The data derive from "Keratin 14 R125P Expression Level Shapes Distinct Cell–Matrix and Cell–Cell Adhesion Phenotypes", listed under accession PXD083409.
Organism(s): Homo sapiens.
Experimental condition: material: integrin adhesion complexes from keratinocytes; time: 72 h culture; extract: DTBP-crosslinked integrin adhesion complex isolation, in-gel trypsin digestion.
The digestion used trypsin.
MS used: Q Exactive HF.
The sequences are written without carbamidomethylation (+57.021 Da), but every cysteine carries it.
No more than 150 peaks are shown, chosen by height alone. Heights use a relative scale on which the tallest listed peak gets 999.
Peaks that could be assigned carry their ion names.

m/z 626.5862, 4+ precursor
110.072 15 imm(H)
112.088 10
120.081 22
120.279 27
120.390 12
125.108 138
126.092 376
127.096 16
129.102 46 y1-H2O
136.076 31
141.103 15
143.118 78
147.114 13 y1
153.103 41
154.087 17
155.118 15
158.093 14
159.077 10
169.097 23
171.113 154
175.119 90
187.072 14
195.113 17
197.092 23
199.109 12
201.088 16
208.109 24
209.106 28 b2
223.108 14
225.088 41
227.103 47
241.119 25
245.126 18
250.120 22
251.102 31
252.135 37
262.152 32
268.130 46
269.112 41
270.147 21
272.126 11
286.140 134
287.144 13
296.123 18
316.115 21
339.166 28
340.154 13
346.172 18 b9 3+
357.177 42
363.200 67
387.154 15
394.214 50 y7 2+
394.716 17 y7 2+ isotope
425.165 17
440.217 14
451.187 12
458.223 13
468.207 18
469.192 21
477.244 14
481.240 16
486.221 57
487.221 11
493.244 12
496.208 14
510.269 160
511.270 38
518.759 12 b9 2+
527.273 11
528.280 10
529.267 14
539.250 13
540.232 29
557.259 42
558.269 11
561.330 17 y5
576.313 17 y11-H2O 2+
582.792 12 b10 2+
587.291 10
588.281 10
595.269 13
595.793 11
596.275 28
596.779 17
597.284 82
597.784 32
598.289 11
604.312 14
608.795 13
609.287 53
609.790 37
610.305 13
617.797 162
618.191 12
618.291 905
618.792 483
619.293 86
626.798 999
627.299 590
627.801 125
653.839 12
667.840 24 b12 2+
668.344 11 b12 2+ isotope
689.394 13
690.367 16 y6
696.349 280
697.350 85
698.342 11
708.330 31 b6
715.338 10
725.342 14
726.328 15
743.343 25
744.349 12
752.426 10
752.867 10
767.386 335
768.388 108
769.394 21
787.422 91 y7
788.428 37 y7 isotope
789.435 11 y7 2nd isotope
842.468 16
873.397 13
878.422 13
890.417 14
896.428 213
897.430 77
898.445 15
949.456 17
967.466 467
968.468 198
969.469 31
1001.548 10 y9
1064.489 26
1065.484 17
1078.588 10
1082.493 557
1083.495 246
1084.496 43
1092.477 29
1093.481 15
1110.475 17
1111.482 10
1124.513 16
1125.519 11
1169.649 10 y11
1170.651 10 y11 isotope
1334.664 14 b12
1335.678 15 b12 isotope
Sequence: AHEEQLKEAQAVPATLPELEATK (confidence 90%)
Mods: none
Molecular formula: C109H179N29O38
Theoretical neutral mass: 2502.2966 Da
Precursor error: +7.6 ppm
Backbone bonds with an ion: 10 of 22
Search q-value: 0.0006
Precursor neutral mass: 2502.316 Da
Residues whose order the peaks leave open: A1-H2, E3-L6, K7-A9, A11-V12, P13-A14, T15-L16, L19-T22